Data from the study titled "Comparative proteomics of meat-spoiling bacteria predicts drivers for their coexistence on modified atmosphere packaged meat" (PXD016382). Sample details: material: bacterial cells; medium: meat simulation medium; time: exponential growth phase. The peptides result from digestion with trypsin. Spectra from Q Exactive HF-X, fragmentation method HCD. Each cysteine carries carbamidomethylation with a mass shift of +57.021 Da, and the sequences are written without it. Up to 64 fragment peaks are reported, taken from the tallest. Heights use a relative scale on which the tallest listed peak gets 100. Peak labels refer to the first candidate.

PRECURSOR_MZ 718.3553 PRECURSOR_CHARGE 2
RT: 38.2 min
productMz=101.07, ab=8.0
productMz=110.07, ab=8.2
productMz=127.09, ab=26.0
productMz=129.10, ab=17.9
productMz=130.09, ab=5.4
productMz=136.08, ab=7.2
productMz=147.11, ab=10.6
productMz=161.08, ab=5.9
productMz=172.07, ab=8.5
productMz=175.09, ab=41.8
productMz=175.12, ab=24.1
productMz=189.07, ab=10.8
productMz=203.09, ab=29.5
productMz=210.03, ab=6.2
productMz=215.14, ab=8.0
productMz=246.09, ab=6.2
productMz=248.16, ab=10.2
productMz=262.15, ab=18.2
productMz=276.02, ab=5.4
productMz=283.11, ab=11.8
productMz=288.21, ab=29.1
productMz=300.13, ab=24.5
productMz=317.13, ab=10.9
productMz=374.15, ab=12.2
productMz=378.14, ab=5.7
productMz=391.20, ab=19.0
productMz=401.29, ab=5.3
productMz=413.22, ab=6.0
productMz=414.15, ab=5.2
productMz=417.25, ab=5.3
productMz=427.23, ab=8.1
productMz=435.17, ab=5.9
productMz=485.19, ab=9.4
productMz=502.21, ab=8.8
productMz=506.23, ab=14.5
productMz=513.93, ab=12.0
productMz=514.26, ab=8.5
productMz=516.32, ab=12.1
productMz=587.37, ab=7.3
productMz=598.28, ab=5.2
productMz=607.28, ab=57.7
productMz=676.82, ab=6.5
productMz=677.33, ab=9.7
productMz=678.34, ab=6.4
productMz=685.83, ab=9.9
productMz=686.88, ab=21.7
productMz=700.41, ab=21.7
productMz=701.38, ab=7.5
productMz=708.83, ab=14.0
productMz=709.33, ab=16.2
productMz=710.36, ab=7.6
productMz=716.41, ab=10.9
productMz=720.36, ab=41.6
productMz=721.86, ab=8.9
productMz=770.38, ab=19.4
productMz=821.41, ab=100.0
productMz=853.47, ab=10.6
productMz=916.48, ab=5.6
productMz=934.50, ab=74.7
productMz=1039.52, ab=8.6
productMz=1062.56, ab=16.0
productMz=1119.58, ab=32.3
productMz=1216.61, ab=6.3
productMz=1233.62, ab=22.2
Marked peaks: 175.12 -> y1, 262.15 -> y2, 391.20 -> y3, 506.23 -> y4, 607.28 -> y5, 720.36 -> y6, 821.41 -> y7, 934.50 -> y8, 1062.56 -> y9, 1119.58 -> y10, 1233.62 -> y11, 203.09 -> b2, 317.13 -> b3, 374.15 -> b4, 502.21 -> b5, 916.48 -> y8-H2O, 1216.61 -> y11-NH3, 485.19 -> b5-NH3, 598.28 -> b6-NH3, 175.09 -> a2, 172.07 -> NG internal, 215.14 -> LT internal, 246.09 -> MN internal, 300.13 -> NGQ internal, 413.22 -> NGQL internal, 101.07 -> immonium Q
Ranked matches:
#1 AMNGQLTITDESR (secure, 99%)
Mods: none
Molecular formula: C57H98N18O23S
Bonds covered: 11 of 12